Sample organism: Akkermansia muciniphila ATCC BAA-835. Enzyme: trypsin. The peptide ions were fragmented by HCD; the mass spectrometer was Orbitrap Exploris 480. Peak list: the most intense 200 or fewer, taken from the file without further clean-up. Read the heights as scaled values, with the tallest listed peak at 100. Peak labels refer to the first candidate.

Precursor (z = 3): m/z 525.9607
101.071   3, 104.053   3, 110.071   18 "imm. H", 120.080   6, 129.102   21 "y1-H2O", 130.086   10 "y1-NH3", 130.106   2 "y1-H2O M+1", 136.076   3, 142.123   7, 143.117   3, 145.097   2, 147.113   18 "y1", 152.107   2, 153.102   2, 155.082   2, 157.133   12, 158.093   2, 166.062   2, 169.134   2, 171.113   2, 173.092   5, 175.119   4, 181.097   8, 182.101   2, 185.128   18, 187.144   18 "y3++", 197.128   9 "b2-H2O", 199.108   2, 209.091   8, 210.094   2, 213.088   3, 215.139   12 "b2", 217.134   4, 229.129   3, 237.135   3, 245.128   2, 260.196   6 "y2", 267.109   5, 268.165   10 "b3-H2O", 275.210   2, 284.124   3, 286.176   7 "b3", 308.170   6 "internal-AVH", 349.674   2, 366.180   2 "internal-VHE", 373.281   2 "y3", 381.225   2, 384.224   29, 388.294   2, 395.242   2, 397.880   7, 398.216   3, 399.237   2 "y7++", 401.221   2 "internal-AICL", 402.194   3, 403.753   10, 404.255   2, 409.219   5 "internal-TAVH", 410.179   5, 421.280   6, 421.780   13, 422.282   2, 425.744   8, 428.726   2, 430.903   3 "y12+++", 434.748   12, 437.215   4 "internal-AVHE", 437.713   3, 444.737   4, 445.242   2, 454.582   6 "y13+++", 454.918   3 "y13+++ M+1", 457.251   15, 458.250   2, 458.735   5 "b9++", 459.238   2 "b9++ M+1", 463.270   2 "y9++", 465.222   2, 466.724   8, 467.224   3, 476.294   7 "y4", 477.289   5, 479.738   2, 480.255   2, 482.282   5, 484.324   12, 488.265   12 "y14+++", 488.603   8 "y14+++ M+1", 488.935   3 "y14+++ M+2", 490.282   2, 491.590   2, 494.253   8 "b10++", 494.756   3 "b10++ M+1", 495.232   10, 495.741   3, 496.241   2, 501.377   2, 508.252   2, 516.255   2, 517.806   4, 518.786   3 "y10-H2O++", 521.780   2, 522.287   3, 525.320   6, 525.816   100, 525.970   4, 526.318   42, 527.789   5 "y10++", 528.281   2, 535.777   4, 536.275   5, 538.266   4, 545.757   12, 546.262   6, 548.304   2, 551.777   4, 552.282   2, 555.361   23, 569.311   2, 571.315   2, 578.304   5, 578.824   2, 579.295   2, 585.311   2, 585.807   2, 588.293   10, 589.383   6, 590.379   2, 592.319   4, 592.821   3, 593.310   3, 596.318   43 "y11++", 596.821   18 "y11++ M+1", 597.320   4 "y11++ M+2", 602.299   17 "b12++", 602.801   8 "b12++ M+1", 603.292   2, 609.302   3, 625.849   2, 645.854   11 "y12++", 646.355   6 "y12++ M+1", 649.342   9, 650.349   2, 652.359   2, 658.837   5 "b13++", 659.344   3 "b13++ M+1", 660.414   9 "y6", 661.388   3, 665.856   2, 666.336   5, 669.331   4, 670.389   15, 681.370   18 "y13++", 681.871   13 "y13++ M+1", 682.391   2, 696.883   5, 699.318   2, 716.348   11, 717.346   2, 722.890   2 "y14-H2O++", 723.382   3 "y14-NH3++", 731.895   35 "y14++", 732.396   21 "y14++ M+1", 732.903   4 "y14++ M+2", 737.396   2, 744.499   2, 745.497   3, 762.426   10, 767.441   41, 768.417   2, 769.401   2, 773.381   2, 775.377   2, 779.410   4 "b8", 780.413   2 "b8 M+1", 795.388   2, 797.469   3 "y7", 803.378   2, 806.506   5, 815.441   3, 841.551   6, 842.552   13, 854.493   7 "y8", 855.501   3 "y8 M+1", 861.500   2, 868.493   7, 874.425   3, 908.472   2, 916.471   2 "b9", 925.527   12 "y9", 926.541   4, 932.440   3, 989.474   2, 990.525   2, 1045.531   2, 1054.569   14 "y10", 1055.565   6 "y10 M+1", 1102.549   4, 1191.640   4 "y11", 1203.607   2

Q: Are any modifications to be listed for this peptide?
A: No modifications to list.

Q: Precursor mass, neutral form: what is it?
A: 1574.860 Da, which is the difference m/z − 1.00728 multiplied by 3.

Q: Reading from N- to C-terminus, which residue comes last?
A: K, that is, lysine.

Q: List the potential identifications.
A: ITAVHEAGHAICLLK (confidence 99%)
Probable second peptide in the scan: ALTPDAPVLR (2+, m/z 526.81): 175.119: y1; 185.128: b2; 484.324: y4; 555.361: y5; 670.389: y6; 767.441: y7; 868.493: y8